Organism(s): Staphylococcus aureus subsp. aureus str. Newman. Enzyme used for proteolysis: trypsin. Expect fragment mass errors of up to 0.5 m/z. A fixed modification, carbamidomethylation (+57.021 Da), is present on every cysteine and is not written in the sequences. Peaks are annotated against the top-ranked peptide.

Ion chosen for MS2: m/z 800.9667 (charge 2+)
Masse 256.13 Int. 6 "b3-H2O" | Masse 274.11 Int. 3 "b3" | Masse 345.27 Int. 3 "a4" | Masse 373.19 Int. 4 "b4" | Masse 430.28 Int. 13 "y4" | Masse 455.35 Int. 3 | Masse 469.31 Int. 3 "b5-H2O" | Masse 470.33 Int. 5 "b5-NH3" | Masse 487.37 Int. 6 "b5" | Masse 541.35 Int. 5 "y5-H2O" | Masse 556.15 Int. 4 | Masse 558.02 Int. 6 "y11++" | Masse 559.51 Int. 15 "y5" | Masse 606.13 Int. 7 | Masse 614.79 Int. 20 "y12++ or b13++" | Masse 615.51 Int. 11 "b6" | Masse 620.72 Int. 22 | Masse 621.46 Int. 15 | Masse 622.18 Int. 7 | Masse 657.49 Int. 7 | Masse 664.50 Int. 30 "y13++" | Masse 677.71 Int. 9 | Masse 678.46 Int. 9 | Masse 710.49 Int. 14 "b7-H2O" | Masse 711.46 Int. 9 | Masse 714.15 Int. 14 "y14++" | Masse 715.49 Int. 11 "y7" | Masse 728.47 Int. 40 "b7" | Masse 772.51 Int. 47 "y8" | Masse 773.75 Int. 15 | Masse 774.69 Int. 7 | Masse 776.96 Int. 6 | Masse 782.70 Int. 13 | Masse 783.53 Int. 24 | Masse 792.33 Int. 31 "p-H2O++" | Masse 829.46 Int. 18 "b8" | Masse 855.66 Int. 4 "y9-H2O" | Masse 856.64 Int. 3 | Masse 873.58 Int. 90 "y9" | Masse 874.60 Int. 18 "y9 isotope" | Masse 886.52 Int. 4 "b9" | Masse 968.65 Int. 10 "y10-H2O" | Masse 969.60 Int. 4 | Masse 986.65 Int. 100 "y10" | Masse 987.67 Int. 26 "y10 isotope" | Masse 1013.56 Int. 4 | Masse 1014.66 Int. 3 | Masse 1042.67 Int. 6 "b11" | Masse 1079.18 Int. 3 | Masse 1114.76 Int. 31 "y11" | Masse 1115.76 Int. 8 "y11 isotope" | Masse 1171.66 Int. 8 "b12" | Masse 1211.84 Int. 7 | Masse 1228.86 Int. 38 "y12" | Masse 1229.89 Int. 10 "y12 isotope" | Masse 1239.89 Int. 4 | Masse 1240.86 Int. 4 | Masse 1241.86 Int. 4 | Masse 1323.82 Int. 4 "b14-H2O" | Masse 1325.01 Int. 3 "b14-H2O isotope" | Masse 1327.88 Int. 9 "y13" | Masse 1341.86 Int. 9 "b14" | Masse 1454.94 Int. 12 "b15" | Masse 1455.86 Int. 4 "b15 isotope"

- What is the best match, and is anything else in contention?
  SSVVNKLTGGVEGLLK
Estimated confidence: very high, 99%